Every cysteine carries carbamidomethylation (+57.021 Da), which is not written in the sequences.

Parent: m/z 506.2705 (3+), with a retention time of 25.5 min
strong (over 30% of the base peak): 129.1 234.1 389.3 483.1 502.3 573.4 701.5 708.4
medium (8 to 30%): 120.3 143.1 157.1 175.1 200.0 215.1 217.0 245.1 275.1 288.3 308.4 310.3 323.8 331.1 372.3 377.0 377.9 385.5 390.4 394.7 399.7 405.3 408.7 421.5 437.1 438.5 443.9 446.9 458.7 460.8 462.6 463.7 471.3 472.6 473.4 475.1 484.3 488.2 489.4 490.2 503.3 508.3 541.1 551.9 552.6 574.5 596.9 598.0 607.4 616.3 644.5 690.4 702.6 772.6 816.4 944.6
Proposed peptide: KKDEDEAGAALTLR [high]
PTMs: none; Molecular formula: C63H109N19O24; Matched intensity: 47%; Bonds covered: 10 of 13; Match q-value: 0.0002; Taxon: Methylorubrum extorquens; Residues whose order the peaks leave open: D3-D5
Marked peaks: b2(2+) 129.1, y1-H2O 157.1, y1 175.1, y2 288.3, y3 389.3, y3+i 390.4, b7(2+) 408.7, y4 502.3, y4+i 503.3, b10(2+) 508.3, y5 573.4, y5+i 574.5, b5 616.3, y6 644.5, y7 701.5, y7+i 702.6, y8 772.6, b7 816.4

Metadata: Origin (species): Methylorubrum extorquens PA1. Sample details: strain: PA1; material: bacterial cells. Digested with trypsin. Note that the data were acquired on Orbitrap Fusion with HCD fragmentation. Fragments were measured at unit resolution, so match them within 0.5 m/z.